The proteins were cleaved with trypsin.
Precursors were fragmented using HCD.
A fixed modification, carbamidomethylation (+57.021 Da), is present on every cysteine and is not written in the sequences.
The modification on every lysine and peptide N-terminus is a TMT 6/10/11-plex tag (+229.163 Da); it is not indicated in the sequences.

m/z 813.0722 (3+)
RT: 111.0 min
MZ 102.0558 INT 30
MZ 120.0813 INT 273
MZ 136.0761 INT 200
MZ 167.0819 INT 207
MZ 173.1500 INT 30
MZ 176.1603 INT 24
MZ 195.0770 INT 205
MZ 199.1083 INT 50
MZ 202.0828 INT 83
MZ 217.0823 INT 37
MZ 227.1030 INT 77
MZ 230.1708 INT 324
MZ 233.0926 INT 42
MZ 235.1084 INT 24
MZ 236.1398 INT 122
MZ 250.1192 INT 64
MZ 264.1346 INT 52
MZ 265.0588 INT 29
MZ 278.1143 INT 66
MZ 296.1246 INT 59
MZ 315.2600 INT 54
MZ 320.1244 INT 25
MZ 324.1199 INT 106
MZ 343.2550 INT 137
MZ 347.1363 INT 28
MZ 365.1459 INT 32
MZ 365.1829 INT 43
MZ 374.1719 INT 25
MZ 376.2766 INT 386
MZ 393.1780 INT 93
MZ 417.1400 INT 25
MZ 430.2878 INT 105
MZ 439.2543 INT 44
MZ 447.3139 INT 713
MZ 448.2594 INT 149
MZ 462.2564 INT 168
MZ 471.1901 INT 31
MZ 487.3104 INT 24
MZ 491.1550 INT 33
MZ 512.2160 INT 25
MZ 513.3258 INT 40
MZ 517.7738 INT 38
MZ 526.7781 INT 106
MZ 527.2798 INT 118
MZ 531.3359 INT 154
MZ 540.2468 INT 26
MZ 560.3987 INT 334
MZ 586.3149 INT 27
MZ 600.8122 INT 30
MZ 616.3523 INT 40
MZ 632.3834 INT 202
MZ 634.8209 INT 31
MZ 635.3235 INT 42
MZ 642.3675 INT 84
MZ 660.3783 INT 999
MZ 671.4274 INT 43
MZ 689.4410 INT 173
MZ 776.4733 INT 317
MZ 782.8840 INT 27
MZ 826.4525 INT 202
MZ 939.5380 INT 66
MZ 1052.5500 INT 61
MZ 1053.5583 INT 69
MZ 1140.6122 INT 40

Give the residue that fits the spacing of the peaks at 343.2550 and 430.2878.
They sit 87.0328 apart, and that matches serine (S) (residue mass 87.0320).

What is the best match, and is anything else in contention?
LSTEPS[Phospho]PEFSNYSEIAK, probability 99%

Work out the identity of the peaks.
b4	660.3783
y2	447.3139
y1	376.2766
y3	560.3987
tag ion	230.1708
y5	776.4733
Imm-F	120.0813
a4	632.3834
b6-H3PO4	826.4525
Imm-Y	136.0761
y4	689.4410
b3	531.3359
b1	343.2550
b2	430.2878
b4-H2O	642.3675
internal SN	202.0828
internal EP	227.1030
b8-H3PO4 13C	1053.5583
internal NY	278.1143
y6	939.5380
internal NY-CO	250.1192
b8-H3PO4	1052.5500
a1	315.2600
internal EP-CO	199.1083
y4-H2O	671.4274
y8	1140.6122
b3-H2O	513.3258
internal SE	217.0823
internal EPS[Phospho]P	491.1550
internal SNY	365.1459
Imm-E	102.0558
internal PS[Phospho]	265.0588
internal SNY-H2O	347.1363
internal FSNY	512.2160
internal PEF	374.1719
internal FS	235.1084